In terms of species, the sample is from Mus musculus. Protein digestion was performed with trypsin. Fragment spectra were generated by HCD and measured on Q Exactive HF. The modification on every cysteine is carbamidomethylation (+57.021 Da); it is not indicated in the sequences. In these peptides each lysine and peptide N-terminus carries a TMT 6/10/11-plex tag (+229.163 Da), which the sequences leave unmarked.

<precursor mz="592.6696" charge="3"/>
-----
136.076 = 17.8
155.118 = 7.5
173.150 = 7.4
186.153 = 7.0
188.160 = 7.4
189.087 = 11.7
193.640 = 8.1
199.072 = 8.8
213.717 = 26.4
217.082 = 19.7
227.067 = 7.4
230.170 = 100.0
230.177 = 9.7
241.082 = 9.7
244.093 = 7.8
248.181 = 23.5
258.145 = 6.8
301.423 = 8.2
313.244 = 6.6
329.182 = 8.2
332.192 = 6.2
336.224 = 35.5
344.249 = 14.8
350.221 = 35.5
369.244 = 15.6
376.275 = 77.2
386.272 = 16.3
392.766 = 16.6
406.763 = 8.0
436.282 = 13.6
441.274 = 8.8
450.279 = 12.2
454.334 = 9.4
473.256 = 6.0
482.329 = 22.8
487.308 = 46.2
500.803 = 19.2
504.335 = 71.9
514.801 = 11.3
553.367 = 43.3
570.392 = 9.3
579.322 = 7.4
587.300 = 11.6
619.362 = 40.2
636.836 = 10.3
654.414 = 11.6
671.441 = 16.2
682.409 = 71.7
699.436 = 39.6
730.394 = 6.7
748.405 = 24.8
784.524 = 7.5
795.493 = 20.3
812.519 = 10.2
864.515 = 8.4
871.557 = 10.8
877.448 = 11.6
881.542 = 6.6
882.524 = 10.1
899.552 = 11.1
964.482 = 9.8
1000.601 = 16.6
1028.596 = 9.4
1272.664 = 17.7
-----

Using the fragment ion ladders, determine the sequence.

Charge 3+ and m/z 592.6696 put the neutral mass of the precursor at 1774.987 Da.

y series, C-terminal residue first, counted from water plus a proton (19.018):
y1 376.275: +357.257 = K(+229.16)
y2 504.335: +128.060 = Q
y3 619.362: +115.027 = D
y4 748.405: +129.043 = E
y5 877.448: +129.043 = E
y6 964.482: +87.034 = S
Difference between MH+ and the last y ion: 811.51 = a gap of unknown composition

Take a proton (1.007) as the start and read the b series from the N-terminus:
b1 386.272: +385.265 = R with the terminal +229.16
b3 570.392: +184.120 = a gap, perhaps A + L/I
b4 699.436: +129.044 = E
b5 812.519: +113.083 = L/I
b6 899.552: +87.033 = S
b7 1028.596: +129.044 = E
b9 1272.664: +244.068 = a gap, perhaps D + E
Gap from the last b ion to MH+ - H2O: 485.32 = a gap, perhaps K(+229.16) + Q

These steps get as far as R[184.120 Da]ELSEEDQK, leaving the gaps open. Mass does not tell L from I, so L stands for either.

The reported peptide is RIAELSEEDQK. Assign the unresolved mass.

IA accounts for the 184.120 gap (calc. 184.121).
Whole peptide: calculated 1774.983 Da, measured 1774.987.

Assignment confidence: 0.99
Annotated peaks:
m/z 376.275: y1
m/z 504.335: y2
m/z 619.362: y3
m/z 748.405: y4
m/z 877.448: y5
m/z 964.482: y6
m/z 386.272: b1
m/z 193.640: b1^2
m/z 570.392: b3
m/z 699.436: b4
m/z 350.221: b4^2
m/z 812.519: b5
m/z 406.763: b5^2
m/z 899.552: b6
m/z 450.279: b6^2
m/z 1028.596: b7
m/z 514.801: b7^2
m/z 579.322: b8^2
m/z 1272.664: b9
m/z 636.836: b9^2
m/z 487.308: y2-NH3
m/z 730.394: y4-H2O
m/z 482.329: b2-NH3
m/z 553.367: b3-NH3
m/z 682.409: b4-NH3
m/z 795.493: b5-NH3
m/z 881.542: b6-H2O
m/z 882.524: b6-NH3
m/z 441.274: b6-H2O^2
m/z 671.441: a4
m/z 784.524: a5
m/z 871.557: a6
m/z 1000.601: a7
m/z 189.087: internal SE-CO
m/z 199.072: internal SE-H2O
m/z 217.082: internal SE
m/z 244.093: internal DQ
m/z 230.170: intact tag